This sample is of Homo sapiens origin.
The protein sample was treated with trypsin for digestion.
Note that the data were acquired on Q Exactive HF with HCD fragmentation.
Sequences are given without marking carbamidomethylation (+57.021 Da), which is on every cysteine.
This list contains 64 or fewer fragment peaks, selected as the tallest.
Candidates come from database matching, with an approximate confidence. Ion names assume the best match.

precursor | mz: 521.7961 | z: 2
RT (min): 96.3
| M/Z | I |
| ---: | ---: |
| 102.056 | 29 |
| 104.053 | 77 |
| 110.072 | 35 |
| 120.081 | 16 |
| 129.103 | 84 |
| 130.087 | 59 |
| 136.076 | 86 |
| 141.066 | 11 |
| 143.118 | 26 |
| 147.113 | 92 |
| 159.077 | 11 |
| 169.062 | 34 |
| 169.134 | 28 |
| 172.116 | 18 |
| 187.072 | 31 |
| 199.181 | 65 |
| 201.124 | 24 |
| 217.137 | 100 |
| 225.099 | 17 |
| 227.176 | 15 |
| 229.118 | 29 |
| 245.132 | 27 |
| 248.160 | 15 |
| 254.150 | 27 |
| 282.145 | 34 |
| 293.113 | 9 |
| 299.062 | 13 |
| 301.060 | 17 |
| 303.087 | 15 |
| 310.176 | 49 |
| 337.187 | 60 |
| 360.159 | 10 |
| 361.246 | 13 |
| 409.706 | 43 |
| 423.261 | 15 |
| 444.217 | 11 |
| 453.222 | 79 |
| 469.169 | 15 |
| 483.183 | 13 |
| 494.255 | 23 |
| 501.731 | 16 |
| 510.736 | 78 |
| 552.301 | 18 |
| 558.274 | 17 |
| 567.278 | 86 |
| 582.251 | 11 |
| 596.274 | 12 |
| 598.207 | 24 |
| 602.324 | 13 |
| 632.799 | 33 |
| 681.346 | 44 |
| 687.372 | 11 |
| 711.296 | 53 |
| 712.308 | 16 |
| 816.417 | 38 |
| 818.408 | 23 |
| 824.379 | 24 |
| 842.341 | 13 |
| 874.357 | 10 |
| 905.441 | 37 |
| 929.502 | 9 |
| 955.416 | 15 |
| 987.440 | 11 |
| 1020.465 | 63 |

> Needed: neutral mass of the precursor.
The calculation (m/z − 1.00728) × 2 returns 1041.578 Da.

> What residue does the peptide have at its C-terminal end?
Lysine, i.e. K.

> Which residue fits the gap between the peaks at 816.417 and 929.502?
A residue mass of 113.084, that of leucine or isoleucine (L/I), matches the observed gap of 113.085.

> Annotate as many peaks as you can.
y1 +K = 147.11 | y2 +T = 248.16 | y3 +L = 361.25 | y5 +YY = 687.37 | y6 +E = 816.42 | y7 +I = 929.50 | b2 +LI = 227.18 | y1-H2O = 129.10 | y1-NH3 = 130.09 | a2 = 199.18 | imm. E = 102.06 | imm. Y = 136.08

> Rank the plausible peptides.
LIEYYLTK, 0.99
Probably co-isolated: EGLMLDSHEELYK/3 at m/z 521.92, with b2 = 187.07 | y2 = 310.18 | y3 = 423.26 | y4 = 552.30 | y5 = 681.35 | y6 = 818.41 | y7 = 905.44 | y8 = 1020.47